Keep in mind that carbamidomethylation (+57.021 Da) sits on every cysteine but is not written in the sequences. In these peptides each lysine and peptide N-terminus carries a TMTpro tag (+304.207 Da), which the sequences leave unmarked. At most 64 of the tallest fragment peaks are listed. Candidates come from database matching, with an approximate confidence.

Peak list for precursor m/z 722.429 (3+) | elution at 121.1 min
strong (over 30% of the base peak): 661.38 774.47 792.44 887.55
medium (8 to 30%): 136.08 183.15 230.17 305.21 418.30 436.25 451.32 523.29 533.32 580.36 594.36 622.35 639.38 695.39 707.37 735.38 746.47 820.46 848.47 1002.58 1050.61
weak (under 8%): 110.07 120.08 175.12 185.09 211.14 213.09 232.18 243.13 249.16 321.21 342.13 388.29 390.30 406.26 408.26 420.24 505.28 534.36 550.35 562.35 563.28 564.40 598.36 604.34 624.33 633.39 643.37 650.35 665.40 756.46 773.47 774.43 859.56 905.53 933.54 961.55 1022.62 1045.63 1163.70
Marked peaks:
y1 +K 451.32
y2 +E 580.36
y3 +D 695.39
y4 +P 792.44
y5 +L 905.53
y6 +P 1002.58
b1 +L 418.30
b2 +D 533.32
b3 +Q 661.38
b4 +L 774.47
b5 +I 887.55
b6 +Y 1050.61
b7 +I 1163.70
y2-H2O 562.35
y4-H2O 774.43
b3-H2O 643.37
b4-H2O 756.46
a1 390.30
a3 633.39
a4 746.47
a5 859.56
a6 1022.62
internal-IP-CO 183.15
internal-PD-CO 185.09
internal-IP 211.14
internal-PD 213.09
internal-PDE 342.13
Y immonium 136.08
cleaved tag 305.21
Best match: LDQLIYIPLPDEK, probability 99%
Modifications: only the fixed ones
Cleavages seen: 12 of 12
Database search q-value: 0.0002
Organism: Mus musculus

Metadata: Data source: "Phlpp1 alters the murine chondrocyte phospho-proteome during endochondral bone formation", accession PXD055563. The specimen is from Mus musculus. The sample: material: chondrocytes; extract: total protein (unenriched); fraction: 03. Digestion of the proteins employed trypsin. Mass spectrometer used: Orbitrap Fusion Lumos.